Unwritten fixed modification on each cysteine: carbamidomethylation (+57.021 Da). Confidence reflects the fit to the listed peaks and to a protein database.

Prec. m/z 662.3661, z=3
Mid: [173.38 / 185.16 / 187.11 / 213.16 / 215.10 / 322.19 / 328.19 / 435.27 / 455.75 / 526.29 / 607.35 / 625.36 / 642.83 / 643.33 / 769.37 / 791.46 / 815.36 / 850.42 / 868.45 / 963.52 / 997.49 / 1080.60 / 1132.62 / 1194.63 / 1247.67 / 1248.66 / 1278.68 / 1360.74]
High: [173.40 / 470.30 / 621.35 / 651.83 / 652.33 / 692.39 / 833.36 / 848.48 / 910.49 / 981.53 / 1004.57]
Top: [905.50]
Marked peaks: a_2 at 185.16, b_2 at 213.16, y_2 at 322.19, b_3 at 328.19, y_3 at 435.27, b_5 at 526.29, b_6-H2O at 607.35, y_4 at 621.35, b_6 at 625.36, y_5 at 692.39, y_6 at 791.46, y_7 at 848.48, y_8 at 905.50, b_9 at 910.49, b_10-H2O at 963.52, b_10 at 981.53, y_9 at 1004.57, b_11 at 1080.60, y_11 at 1132.62, b_13 at 1194.63, y_13 at 1360.74
First choice: VIDPTVIDGAVGGVAWLFR
ID confidence: secure
Theoretical neutral mass: 1984.0782 Da; Mass error: -0.9 ppm; Share of listed intensity explained: 56%; Backbone bonds with an ion: 14 of 18; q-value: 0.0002; From protein: NADH-quinone oxidoreductase subunit L (nuoL, A0A0D8FYQ5); Protein positions: 569-587; Neutral mass: 1984.076 Da

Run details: The biological source of the sample is Ferrimicrobium acidiphilum DSM 19497. Protease: trypsin. Recorded with HCD fragmentation (instrument: Orbitrap Fusion).